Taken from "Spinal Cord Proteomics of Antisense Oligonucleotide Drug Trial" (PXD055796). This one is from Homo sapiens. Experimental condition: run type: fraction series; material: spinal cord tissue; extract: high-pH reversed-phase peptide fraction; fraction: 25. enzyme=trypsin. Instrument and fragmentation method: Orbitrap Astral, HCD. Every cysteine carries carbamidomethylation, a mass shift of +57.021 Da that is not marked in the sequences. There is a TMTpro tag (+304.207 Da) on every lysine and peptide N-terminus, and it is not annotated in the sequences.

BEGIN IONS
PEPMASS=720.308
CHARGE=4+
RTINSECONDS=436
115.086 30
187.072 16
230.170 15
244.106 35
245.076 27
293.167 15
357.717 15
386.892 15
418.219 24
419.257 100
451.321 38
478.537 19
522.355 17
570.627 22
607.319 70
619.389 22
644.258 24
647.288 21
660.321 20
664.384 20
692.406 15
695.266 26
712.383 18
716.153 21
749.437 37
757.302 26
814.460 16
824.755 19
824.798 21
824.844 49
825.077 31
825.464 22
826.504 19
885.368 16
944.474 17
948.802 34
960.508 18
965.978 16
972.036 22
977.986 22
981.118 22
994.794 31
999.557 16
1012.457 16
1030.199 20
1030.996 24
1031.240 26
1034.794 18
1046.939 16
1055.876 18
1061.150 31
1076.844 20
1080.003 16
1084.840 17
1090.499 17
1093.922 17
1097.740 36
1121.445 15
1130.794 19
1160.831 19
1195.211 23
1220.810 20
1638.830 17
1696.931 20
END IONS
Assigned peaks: 418.219 -> y3 +GWR; 647.288 -> y6 +GGD; 1012.457 -> y9 +VEH; 644.258 -> y11^2 +CD; 419.257 -> b1 +N; 757.302 -> y13-NH3^2
Proposed peptide: NPCGEEDLEGWCDVEHGGDGWR
Conf.: uncertain
Observed mass: 2877.203 Da